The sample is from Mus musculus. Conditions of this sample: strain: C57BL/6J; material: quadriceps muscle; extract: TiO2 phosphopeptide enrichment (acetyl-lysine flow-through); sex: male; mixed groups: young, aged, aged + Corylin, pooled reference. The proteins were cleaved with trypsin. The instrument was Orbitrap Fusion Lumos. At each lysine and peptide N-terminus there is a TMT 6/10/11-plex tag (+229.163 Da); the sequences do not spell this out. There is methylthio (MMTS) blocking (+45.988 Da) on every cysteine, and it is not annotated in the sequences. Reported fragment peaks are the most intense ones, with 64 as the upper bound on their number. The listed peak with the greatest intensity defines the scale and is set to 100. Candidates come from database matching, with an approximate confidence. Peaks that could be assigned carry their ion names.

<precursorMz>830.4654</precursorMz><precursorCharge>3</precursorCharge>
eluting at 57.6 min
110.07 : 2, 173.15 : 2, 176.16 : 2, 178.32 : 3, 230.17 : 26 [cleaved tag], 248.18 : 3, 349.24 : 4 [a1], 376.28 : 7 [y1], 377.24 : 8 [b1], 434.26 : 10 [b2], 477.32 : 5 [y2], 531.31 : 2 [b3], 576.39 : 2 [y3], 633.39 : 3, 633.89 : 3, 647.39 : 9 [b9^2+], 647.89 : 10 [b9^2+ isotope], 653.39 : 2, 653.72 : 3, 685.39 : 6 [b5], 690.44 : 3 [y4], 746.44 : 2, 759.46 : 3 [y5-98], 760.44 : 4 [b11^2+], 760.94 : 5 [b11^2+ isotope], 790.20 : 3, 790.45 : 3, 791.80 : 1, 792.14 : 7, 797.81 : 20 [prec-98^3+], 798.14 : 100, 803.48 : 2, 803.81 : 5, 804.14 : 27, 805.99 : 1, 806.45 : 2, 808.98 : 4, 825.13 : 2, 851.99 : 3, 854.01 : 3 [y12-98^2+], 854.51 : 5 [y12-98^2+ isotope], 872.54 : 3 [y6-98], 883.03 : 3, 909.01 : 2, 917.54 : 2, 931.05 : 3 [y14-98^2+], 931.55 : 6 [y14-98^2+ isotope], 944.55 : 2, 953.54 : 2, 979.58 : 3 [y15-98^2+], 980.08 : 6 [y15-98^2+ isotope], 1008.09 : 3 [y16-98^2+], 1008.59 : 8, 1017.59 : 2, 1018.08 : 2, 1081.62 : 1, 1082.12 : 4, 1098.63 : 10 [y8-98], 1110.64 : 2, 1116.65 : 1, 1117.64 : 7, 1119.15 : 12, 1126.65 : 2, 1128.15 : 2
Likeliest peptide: FGPPGPPGKPEIS[Phospho]NVTK, probability 99%
Mods: phosphorylation on S13; Chemical formula: C103[13C]12H185N23[15N]3O32P; Precursor mass error: +1.8 ppm; Cleavages seen: 10 of 16; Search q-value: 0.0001; Species: Mus musculus; Stretches of unproven order: P4-G5, P6-K9, P10-E11, I12-S13